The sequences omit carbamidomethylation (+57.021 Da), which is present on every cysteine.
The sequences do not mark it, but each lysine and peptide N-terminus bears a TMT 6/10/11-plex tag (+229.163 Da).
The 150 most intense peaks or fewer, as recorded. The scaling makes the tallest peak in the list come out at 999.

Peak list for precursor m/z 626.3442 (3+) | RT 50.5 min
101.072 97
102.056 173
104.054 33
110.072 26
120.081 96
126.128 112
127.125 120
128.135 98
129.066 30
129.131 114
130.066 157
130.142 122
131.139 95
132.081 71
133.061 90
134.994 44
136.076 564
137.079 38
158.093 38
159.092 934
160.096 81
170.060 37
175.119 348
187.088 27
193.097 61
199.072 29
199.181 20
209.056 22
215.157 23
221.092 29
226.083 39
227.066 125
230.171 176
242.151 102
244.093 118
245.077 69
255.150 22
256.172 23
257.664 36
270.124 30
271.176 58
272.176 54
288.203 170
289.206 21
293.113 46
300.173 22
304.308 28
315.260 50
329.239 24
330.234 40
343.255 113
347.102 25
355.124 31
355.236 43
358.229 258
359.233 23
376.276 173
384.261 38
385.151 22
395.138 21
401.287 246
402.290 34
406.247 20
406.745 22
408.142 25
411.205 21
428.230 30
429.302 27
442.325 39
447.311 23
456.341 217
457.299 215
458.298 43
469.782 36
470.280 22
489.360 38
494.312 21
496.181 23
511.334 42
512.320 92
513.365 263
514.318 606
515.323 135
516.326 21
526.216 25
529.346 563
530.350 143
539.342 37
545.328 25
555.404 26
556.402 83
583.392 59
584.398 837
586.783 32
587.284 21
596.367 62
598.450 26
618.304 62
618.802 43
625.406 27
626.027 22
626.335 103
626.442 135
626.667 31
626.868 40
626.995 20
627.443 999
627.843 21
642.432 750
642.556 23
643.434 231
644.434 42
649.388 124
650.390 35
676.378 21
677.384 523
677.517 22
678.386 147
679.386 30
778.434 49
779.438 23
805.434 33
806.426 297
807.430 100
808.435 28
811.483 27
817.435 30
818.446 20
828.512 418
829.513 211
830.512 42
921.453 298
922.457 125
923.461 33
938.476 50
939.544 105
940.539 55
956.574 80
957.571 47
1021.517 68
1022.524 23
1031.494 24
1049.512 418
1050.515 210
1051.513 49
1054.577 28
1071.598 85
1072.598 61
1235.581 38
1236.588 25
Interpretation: QVGYEDQWLQLLR
Estimated probability: 99%
Chemical formula: C83[13C]4H134N21[15N]O24; Bond coverage: 12 of 12; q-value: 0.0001; Protein's organism: Rattus norvegicus; Stretches of unproven order: none
Peak assignments:
ion	m/z
y1	175.119
y2	288.203
y3	401.287
y4	529.346
y5	642.432
y6	828.512
y7	956.574
y8	1071.598
b1	358.229
b2	457.299
b3	514.318
b4	677.384
b5	806.426
b6	921.453
b7	1049.512
b8	1235.581
y1-NH3	158.093
y2-NH3	271.176
y3-NH3	384.261
y4-H2O	511.334
y4-NH3	512.320
y6-NH3	811.483
y6-NH3^2	406.247
y7-NH3	939.544
y8-NH3	1054.577
b7-H2O	1031.494
a1	330.234
a2	429.302
a4	649.388
a5	778.434
a7	1021.517
internal-GY-CO	193.097
internal-GY	221.092
internal-ED-H2O	227.066
internal-LQ	242.151
internal-DQ	244.093
internal-ED	245.077
internal-WL-CO	272.176
internal-YE	293.113
internal-WL	300.173
internal-LQL	355.236
internal-YED	408.142
internal-QWL	428.230
Imm-Q	101.072
Imm-E	102.056
Imm-Y	136.076
Imm-W	159.092
intact tag	230.171
reporter	126.128
reporter	127.125
reporter	128.135
reporter	129.131
reporter	130.142
reporter	131.139
Imm-Y isotope	137.079
Imm-W isotope	160.096
y2 isotope	289.206
b1 isotope	359.233
y3 isotope	402.290
b3 isotope	515.323
b3 2nd isotope	516.326
y4 isotope	530.350
y5 isotope	643.434
y5 2nd isotope	644.434
a4 isotope	650.390
b4 isotope	678.386
b4 2nd isotope	679.386
a5 isotope	779.438
b5 isotope	807.430
b5 2nd isotope	808.435
y6 isotope	829.513
y6 2nd isotope	830.512
b6 isotope	922.457
b6 2nd isotope	923.461
y7-NH3 isotope	940.539
y7 isotope	957.571
a7 isotope	1022.524
b7 isotope	1050.515
b7 2nd isotope	1051.513
y8 isotope	1072.598
b8 isotope	1236.588

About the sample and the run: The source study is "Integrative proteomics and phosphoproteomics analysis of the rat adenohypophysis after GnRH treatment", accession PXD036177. Sample species: Rattus norvegicus. Sample conditions: material: adenohypophysis; multiplexed conditions: negative control and GnRH (gonadorelin) treated. Digestion of the proteins employed trypsin. Data were collected with HCD fragmentation on Q Exactive HF.